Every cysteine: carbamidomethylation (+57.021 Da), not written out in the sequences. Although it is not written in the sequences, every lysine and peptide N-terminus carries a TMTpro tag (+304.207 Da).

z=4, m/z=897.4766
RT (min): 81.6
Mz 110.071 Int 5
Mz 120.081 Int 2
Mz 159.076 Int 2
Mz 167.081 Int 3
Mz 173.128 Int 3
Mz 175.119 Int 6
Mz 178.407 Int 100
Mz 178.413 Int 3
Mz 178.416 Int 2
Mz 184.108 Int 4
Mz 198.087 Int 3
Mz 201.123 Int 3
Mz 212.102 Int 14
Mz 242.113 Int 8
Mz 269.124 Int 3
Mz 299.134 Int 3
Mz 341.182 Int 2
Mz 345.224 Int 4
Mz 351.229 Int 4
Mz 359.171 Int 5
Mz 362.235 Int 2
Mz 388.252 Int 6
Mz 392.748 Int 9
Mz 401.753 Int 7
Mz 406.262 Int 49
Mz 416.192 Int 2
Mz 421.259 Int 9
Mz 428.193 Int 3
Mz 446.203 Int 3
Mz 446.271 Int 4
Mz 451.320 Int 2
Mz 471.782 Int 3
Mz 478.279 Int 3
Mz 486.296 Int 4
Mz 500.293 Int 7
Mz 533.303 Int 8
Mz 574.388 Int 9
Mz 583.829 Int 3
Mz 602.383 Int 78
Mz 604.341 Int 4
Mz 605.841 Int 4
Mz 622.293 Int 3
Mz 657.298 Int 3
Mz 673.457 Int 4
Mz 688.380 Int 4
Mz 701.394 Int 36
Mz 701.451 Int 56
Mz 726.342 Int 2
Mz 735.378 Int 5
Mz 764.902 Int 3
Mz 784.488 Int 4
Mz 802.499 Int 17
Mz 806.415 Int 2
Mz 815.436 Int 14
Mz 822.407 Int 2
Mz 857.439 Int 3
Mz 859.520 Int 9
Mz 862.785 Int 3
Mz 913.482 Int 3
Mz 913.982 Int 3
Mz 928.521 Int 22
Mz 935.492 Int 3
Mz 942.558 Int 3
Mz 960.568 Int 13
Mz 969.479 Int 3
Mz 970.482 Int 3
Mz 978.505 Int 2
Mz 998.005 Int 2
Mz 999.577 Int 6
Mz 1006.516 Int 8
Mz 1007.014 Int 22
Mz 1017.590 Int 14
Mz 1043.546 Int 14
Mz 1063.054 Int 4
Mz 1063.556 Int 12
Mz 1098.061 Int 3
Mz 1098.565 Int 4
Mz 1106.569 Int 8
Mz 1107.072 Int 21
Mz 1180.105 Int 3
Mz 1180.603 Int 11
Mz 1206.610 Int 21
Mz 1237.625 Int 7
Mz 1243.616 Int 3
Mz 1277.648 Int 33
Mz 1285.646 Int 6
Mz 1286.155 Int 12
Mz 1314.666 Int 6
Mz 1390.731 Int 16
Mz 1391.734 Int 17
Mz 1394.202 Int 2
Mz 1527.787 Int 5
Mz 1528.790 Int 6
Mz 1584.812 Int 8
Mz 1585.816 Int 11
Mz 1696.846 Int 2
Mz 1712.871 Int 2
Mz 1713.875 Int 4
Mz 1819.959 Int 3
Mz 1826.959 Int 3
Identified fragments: 175.119 y1 +R, 345.224 y3 +GL, 446.271 y4 +T, 533.303 y5 +S, 604.341 y6 +A, 701.394 y7 +P, 815.436 y8 +N, 928.521 y9 +L, 1043.546 y10 +D, 1206.610 y11 +Y, 1277.648 y12 +A, 1390.731 y13 +L, 1527.787 y14 +H, 1584.812 y15 +G, 1712.871 y16 +Q, 913.482 y17++ +L, 1006.516 y19++ +GE, 1063.054 y20++ +L, 1106.569 y21++ +S, 1180.105 y22++ +F, 1285.646 y24++ +PN, 857.439 y24+++, 406.262 b1 +T, 602.383 b3 +PV, 701.451 b4 +V, 802.499 b5 +T, 859.520 b6 +G, 960.568 b7 +T, 1017.590 b8 +G, 998.005 y19-NH3++, 1098.061 y21-NH3++, 784.488 b5-H2O, 942.558 b7-H2O, 999.577 b8-H2O, 574.388 a3, 673.457 a4, 159.076 internal TG, 173.128 internal VT-CO, 184.108 internal PN-CO, 201.123 internal VT, 212.102 internal PN, 269.124 internal GPN, 359.171 internal PNF, 416.192 internal GPNF, 446.203 internal PNFS, 110.071 H immonium, 120.081 F immonium, 913.982 y17++ isotope, 1098.565 y21-NH3++ isotope, 1286.155 y24++ isotope, 1391.734 y13 isotope, 1528.790 y14 isotope, 1585.816 y15 isotope, 1713.875 y16 isotope
Proposed sequence: TPVVTGTGPNFSLGELQGHLAYDLNPASTGLR, near certain
Modifications: only the fixed ones | Chemical formula: C153[13C]7H253N41[15N]2O50 | Theoretical neutral mass: 3585.8752 Da | Precursor mass error: +0.6 ppm | Matched intensity: 65% | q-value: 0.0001 | Measured neutral mass: 3585.877 Da

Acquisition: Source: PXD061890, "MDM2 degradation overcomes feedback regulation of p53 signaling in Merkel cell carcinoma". The sample derives from Homo sapiens. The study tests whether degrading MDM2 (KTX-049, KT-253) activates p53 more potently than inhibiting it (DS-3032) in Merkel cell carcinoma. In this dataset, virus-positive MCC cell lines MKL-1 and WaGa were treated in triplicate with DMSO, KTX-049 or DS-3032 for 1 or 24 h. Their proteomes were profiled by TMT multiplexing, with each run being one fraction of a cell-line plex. Protein cleavage by trypsin. Instrument: Orbitrap Fusion Lumos; fragmentation: HCD.